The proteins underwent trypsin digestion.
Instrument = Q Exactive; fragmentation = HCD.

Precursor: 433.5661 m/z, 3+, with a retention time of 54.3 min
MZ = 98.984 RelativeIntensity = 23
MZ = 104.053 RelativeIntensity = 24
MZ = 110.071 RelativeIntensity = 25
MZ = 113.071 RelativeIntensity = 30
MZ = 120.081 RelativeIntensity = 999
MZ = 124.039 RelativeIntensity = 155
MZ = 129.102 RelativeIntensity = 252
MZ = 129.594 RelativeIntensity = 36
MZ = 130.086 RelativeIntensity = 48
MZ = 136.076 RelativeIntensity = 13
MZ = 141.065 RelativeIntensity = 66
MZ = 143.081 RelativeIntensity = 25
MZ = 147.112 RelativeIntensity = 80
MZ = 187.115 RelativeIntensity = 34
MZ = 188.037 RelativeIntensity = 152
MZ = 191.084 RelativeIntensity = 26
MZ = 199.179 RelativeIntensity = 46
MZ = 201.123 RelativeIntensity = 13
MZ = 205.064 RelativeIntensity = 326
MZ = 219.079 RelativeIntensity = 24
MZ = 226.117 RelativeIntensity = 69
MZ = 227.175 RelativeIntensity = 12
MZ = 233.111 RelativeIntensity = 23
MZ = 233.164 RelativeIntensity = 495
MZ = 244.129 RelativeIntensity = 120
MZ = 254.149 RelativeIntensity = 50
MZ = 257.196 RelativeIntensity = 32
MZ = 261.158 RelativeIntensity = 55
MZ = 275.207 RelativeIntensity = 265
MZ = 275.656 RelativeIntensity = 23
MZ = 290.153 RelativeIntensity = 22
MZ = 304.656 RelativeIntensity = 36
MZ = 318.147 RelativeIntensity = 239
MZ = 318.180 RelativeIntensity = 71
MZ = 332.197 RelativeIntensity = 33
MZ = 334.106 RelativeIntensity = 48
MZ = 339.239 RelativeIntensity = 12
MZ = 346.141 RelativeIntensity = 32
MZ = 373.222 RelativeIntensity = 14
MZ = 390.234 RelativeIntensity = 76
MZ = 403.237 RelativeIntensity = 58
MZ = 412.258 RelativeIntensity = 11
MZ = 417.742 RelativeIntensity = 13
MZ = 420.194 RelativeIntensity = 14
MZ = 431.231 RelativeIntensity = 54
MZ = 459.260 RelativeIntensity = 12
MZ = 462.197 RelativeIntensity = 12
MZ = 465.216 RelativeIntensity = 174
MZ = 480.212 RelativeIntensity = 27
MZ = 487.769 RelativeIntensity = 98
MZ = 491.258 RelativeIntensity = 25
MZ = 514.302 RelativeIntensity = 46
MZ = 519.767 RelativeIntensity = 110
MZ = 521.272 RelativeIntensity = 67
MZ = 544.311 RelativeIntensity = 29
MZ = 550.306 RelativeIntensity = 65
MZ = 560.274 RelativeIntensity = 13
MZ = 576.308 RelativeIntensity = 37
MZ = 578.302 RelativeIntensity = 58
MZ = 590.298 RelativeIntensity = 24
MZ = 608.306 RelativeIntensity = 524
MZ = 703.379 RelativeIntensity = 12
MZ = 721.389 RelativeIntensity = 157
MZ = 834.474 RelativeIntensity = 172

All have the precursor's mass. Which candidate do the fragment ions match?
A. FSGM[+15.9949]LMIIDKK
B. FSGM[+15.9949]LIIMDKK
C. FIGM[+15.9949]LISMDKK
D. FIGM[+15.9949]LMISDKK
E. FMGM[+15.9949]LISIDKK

It is C, FIGM[+15.9949]LISMDKK. Series b and y, matched ions: 4 for A, 5 for B, 16 for C, 13 for D and 4 for E.

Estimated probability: 99%
Fragment assignments: 120.08 [imm(F)], 608.31 [y5], 233.16 [a2], 205.06 [GM[+15.9949] internal], 275.21 [y2], 129.10 [y1-H2O], 318.15 [IGM[+15.9949] internal], 465.22 [b4], 834.47 [y7], 721.39 [y6], 244.13 [DK internal], 519.77 [y9++], 487.77 [y9-CH4SO++], 147.11 [y1], 390.23 [y3], 318.18 [b3], 521.27 [y4], 550.31 [a5], 578.30 [b5], 261.16 [b2], 431.23 [IGM[+15.9949]L internal], 130.09 [y1-NH3], 334.11 [SMD internal], 514.30 [b5-CH4SO], 199.18 [LI-CO internal], 576.31 [y10++], 304.66 [y5++], 129.59 [y2-NH3++], 257.20 [y2-H2O], 544.31 [y10-CH4SO++], 191.08 [SM-CO internal], 491.26 [y8++], 104.05 [imm(M)], 590.30 [y5-H2O], 219.08 [SM internal], 201.12 [IS internal], 417.74 [y7++], 459.26 [y8-CH4SO++], 703.38 [y6-H2O], 462.20 [SMDK internal], 227.18 [LI internal]